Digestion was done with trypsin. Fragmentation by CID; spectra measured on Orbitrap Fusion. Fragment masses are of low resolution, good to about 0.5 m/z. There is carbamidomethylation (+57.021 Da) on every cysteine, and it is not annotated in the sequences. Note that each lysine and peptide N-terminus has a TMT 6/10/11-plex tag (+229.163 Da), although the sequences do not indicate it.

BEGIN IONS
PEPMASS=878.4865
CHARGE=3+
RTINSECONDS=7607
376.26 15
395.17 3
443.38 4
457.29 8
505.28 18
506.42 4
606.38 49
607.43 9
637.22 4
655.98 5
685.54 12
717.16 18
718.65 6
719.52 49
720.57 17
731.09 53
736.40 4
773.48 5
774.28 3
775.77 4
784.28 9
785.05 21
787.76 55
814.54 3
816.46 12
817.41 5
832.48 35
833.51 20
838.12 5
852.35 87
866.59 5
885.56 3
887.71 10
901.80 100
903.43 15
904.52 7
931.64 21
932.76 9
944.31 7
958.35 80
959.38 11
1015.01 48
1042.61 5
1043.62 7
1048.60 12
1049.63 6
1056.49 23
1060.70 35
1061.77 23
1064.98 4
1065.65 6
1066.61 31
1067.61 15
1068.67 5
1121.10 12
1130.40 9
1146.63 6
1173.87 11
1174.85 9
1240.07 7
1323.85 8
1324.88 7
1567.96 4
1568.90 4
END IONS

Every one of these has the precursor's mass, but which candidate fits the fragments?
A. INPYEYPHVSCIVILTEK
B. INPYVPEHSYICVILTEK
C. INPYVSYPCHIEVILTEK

Choice C (INPYVSYPCHIEVILTEK).

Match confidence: 99%
Identified fragments: 376.26 y(1), 457.29 b(2), 505.28 y(2), 506.42 y(2) iso1, 606.38 y(3), 607.43 y(3) iso1, 655.98 y(9)++, 719.52 y(4), 720.57 y(4) iso1, 731.09 b(10)++, 736.40 y(10)++, 784.28 y(11)++, 787.76 b(11)++, 814.54 y(5)-H2O, 816.46 b(5), 817.41 b(5) iso1, 832.48 y(5), 833.51 y(5) iso1, 852.35 b(12)++, 885.56 b(6)-H2O, 901.80 b(13)++, 903.43 b(6), 904.52 b(6) iso1, 931.64 y(6), 932.76 y(6) iso1, 958.35 b(14)++, 1015.01 b(15)++, 1042.61 y(7)-H2O, 1043.62 y(7)-NH3, 1048.60 b(7)-H2O, 1056.49 b(16)-H2O++ or b(16)-NH3++, 1060.70 y(7), 1061.77 y(7) iso1, 1064.98 b(16)++, 1066.61 b(7), 1067.61 b(7) iso1, 1173.87 y(8), 1174.85 y(8) iso1, 1567.96 y(11), 1568.90 y(11) iso1